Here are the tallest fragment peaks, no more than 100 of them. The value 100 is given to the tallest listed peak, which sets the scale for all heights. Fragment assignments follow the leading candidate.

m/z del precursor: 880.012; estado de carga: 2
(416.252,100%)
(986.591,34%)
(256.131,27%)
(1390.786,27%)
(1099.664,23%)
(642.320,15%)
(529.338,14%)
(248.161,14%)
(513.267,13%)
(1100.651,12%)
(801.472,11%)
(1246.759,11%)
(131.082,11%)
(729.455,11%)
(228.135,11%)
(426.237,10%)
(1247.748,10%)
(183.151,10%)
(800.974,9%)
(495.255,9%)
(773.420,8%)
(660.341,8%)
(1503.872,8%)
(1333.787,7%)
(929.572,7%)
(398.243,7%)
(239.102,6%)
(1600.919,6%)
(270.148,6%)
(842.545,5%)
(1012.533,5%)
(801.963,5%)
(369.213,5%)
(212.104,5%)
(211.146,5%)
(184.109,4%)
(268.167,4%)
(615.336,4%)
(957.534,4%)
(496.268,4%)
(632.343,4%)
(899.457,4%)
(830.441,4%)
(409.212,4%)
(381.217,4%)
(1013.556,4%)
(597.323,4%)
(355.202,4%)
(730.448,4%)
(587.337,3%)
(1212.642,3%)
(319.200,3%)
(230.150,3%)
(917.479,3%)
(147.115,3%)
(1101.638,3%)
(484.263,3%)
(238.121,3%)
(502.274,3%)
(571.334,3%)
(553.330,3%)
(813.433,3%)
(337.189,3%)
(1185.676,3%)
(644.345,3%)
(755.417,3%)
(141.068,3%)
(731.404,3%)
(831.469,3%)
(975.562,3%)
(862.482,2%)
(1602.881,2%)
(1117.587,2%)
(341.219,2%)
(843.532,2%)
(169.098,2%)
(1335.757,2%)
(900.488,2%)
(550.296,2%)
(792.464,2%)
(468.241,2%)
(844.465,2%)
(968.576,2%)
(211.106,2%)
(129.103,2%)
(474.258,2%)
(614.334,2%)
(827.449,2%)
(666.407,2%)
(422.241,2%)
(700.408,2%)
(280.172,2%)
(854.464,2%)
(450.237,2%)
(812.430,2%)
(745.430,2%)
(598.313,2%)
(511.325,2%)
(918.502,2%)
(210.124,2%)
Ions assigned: [(129.103, "y(1)-H2O"), (131.082, "a(1)"), (147.115, "y(1)"), (169.098, "int PA"), (183.151, "int PI-CO"), (211.146, "int PI"), (228.135, "a(2)"), (230.150, "y(2)-H2O"), (238.121, "b(2)-H2O"), (248.161, "y(2)"), (256.131, "b(2)"), (268.167, "int PIG"), (270.148, "int PAT"), (319.200, "y(3)"), (341.219, "a(3)"), (355.202, "int PIGS"), (369.213, "b(3)"), (398.243, "y(4)-H2O"), (416.252, "y(4)"), (426.237, "b(4)"), (495.255, "b(5)-H2O"), (511.325, "y(5)-H2O"), (513.267, "b(5)"), (529.338, "y(5)"), (632.343, "a(6)"), (642.320, "b(6)-H2O"), (660.341, "b(6)"), (729.455, "y(7)"), (745.430, "a(7)"), (755.417, "b(7)-H2O"), (773.420, "b(7)"), (792.464, "y(16)-NH3²⁺"), (800.974, "y(16)²⁺"), (801.472, "y(16)²⁺ M+1"), (812.430, "b(8)-H2O"), (830.441, "b(8)"), (842.545, "y(8)"), (899.457, "b(9)-H2O"), (917.479, "b(9)"), (929.572, "y(9)"), (968.576, "y(10)-H2O"), (986.591, "y(10)"), (1012.533, "b(10)-H2O"), (1099.664, "y(11)"), (1117.587, "b(11)"), (1212.642, "b(12)-H2O"), (1246.759, "y(12)"), (1333.787, "y(13)"), (1390.786, "y(14)"), (1503.872, "y(15)"), (1600.919, "y(16)")]
Interpretation: (cam)-TPIGSFLGSLSLLPATK
Certainty: 80%

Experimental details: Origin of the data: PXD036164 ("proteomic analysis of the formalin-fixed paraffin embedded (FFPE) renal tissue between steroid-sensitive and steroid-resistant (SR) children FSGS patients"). Source organism: Homo sapiens. Proteins were subjected to digestion with trypsin. Instrument and fragmentation method: Q Exactive HF, HCD.